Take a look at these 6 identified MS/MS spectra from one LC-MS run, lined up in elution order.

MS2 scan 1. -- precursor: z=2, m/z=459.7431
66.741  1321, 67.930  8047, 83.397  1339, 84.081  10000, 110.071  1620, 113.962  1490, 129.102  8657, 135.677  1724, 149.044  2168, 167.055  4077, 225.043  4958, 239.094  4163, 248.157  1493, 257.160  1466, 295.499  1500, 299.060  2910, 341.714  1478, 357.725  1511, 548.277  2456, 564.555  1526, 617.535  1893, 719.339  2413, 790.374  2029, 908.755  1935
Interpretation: KAGNPFER
Match probability: 0.90
Elemental formula: C40H63N13O12
Fragment assignments: 548.277 -> y4, 719.339 -> y6, 790.374 -> y7, 257.160 -> b3, 84.081 -> imm K-NH3

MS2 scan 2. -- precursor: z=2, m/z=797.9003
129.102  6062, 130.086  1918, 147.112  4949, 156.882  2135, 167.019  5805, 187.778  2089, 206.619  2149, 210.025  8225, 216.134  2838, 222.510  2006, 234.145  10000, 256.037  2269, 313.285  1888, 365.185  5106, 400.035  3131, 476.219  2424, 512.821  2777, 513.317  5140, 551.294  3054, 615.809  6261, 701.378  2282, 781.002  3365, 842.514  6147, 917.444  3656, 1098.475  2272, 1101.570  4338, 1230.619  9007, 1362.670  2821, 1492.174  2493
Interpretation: TKMEREAALAEMSK
Match probability: 0.90
Elemental formula: C65H115N19O23S2
Fragment assignments: 147.112 -> y1, 234.145 -> y2, 365.185 -> y3, 917.444 -> b8, 1101.570 -> b10, 551.294 -> b10++, 1230.619 -> b11, 615.809 -> b11++, 129.102 -> y1-H2O, 130.086 -> y1-NH3, 216.134 -> y2-H2O, 476.219 -> y4-H2O

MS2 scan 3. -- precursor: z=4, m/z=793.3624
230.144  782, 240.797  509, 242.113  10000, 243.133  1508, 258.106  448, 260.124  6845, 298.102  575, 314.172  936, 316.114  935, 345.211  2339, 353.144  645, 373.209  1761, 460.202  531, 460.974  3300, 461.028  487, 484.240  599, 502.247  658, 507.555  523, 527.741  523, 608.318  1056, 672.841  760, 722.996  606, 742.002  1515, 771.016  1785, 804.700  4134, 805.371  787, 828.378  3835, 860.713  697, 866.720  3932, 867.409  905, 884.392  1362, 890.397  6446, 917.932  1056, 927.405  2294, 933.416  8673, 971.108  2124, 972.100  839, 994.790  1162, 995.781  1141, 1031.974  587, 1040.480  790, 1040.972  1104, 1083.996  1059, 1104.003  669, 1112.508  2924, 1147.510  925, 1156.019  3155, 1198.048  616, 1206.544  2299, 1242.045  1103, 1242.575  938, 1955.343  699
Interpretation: TSAIEADATSGSGSTTMEEEQRQQSERQR
Match probability: 0.99
Elemental formula: C122H204N42O55S | Protein: Uncharacterized protein (C3747_146g35, A0A2V2W7M5)
Fragment assignments: 230.144 -> y3++, 608.318 -> y9++, 672.841 -> y10++, 867.409 -> y13++, 917.932 -> y14++, 1040.480 -> y17++, 1083.996 -> y18++, 722.996 -> y18+++, 1112.508 -> y19++, 742.002 -> y19+++, 1156.019 -> y20++, 771.016 -> y20+++, 1206.544 -> y21++, 804.700 -> y21+++, 828.378 -> y22+++, 866.720 -> y23+++, 890.397 -> y24+++, 933.416 -> y25+++, 971.108 -> y26+++, 994.790 -> y27+++, 260.124 -> b3, 373.209 -> b4, 502.247 -> b5, 1031.974 -> y17-NH3++, 1104.003 -> y19-NH3++, 1147.510 -> y20-NH3++, 242.113 -> b3-H2O, 484.240 -> b5-H2O, 345.211 -> a4, 243.133 -> int IE, 258.106 -> int EQ, 298.102 -> int EAD-H2O, 314.172 -> int AIE, 316.114 -> int EAD

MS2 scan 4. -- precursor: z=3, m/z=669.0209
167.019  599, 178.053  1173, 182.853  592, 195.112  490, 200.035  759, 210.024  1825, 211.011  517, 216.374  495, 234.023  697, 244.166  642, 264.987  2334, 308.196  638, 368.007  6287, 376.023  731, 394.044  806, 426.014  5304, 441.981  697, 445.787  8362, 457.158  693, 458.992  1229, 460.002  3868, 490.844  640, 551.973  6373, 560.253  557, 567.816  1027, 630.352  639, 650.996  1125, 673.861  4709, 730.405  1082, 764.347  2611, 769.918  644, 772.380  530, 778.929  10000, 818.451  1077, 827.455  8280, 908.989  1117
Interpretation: TSYPPLPDEDHRLLVPR
Match probability: 0.90
Elemental formula: C90H141N25O27
Fragment assignments: 445.787 -> y7++, 567.816 -> y9++, 673.861 -> y11++, 730.405 -> y12++, 778.929 -> y13++, 827.455 -> y14++, 551.973 -> y14+++, 908.989 -> y15++, 769.918 -> y13-H2O++, 818.451 -> y14-H2O++, 195.112 -> int PP, 308.196 -> int PPL, 457.158 -> int PDED

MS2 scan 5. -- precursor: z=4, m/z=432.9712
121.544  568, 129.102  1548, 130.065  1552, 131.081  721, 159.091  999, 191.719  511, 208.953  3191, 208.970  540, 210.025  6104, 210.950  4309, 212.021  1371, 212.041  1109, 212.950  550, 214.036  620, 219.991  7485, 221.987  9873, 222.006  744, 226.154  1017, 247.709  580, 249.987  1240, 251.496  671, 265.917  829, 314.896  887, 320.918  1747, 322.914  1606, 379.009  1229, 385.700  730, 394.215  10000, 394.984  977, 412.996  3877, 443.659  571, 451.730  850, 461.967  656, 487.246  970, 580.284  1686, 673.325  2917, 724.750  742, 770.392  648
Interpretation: TGPKWWADPERMVR
Match probability: 0.90
Elemental formula: C78H117N23O20S | Protein: Uncharacterized protein (C3747_22g93, A0A2V2XD18)
Fragment assignments: 394.215 -> y6++, 451.730 -> y7++, 487.246 -> y8++, 580.284 -> y9++, 673.325 -> y10++, 770.392 -> y6-NH3, 385.700 -> y6-NH3++, 131.081 -> a2, 159.091 -> imm W

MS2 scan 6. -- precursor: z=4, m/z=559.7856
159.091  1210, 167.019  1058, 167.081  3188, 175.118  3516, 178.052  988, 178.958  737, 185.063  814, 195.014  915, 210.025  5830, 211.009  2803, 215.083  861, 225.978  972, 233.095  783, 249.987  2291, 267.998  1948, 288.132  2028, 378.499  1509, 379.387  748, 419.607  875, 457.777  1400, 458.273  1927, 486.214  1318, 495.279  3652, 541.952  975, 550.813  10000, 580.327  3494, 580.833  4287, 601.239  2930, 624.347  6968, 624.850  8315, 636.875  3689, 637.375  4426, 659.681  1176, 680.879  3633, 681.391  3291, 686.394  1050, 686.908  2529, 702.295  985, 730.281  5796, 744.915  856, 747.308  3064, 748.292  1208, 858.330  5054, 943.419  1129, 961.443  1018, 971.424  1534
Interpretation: EMSRDEQLFWERVELIR
Match probability: 0.90
Elemental formula: C98H154N28O30S
Fragment assignments: 175.118 -> y1, 457.777 -> y7++, 550.813 -> y8++, 624.347 -> y9++, 680.879 -> y10++, 744.915 -> y11++, 748.292 -> b6, 486.214 -> b4-H2O, 601.239 -> b5-H2O, 730.281 -> b6-H2O, 858.330 -> b7-H2O, 971.424 -> b8-H2O, 233.095 -> a2, 159.091 -> imm W, 624.850 -> y9++ isotope

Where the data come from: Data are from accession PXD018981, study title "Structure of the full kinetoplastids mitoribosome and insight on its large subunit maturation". Species listed for the study: Leishmania tarentolae and Trypanosoma cruzi cruzi. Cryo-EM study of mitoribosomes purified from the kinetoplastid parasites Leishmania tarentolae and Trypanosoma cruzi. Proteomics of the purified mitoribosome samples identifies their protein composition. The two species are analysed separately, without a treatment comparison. Protease for the digest: trypsin. The instrument in this experiment was Q Exactive.